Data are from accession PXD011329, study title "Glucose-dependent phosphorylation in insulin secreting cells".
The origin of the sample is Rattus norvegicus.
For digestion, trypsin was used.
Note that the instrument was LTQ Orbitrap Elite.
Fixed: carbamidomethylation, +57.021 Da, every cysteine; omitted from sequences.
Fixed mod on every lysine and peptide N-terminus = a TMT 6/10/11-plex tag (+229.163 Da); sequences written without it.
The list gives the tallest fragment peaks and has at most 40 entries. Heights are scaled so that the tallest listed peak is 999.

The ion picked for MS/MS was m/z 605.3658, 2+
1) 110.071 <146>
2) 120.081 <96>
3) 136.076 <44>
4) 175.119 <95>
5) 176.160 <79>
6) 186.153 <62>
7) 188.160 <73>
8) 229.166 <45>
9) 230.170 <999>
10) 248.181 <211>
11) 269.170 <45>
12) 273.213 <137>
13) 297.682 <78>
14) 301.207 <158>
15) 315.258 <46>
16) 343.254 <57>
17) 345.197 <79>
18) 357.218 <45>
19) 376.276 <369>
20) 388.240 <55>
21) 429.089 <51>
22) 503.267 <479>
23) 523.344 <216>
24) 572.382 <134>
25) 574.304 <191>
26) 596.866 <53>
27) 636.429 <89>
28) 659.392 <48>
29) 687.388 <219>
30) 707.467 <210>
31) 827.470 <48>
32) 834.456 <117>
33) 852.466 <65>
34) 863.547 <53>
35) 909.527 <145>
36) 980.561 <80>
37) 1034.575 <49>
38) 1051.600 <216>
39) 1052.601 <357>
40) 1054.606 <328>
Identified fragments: imm. F 120.081; cleaved tag 230.170; a1 273.213; b1 301.207; y1 376.276; b2 388.240; b3 503.267; y2 523.344; b4 574.304; y3 636.429; a5 659.392; b5 687.388; y4 707.467; b6 834.456; y6 909.527
Suggested sequence: ASDALFK
Confidence: 99%
Other candidates: none
Modified residues: only the fixed ones | Monoisotopic mass: 1208.7171 Da | Mass error: -0.0 ppm | Intensity explained: 58% | Organism: Rattus norvegicus | Precursor neutral mass: 1208.717 Da | Stretches of unproven order: none